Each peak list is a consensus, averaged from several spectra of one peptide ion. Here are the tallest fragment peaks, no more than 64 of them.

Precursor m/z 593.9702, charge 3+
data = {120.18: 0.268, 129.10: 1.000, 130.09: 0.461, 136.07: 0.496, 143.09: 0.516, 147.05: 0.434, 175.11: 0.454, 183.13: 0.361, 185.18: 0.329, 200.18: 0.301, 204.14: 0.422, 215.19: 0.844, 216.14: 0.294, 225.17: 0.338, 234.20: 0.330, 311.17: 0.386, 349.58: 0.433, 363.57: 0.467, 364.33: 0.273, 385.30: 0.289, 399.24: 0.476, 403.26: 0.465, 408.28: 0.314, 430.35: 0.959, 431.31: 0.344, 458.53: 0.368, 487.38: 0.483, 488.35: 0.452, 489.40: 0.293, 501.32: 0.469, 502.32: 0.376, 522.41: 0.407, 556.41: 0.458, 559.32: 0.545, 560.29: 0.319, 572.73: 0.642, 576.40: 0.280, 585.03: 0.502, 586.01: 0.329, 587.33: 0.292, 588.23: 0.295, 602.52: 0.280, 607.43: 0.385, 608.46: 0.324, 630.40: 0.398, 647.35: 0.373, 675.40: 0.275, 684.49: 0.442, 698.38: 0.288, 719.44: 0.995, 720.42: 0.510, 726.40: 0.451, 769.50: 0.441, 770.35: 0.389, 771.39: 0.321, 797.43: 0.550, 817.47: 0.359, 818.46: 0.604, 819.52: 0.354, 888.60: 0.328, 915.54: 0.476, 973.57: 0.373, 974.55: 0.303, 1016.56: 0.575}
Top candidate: ELGIHGHAFVC(+57.02)AGNLGK 99%
Modifications: carbamidomethylation on C11
Calculated monoisotopic mass: 1778.8886 Da
Matched intensity: 34%
Peak identities:
- imm. F, 120.18
- y1-H2O+, 129.10
- y1+, 147.05
- y2+, 204.14
- a2+, 215.19
- a4+, 385.30
- b8++ or b11+++, 408.28
- y6+, 559.32
- y11++, 587.33
- precursor-H2O+++, 588.23
- b11-H2O++, 602.52
- b6+, 607.43
- b13++, 675.40
- y13++, 684.49
- y7+, 719.44
- y7+ M+1, 720.42
- y15++, 769.50
- b16++, 817.47
- y8+, 818.46
- y8+ M+1, 819.52

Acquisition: The sample analysed here came from Zea mays. Precursor fragmentation: HCD. Low-resolution MS/MS; allow 0.5 m/z on fragment masses.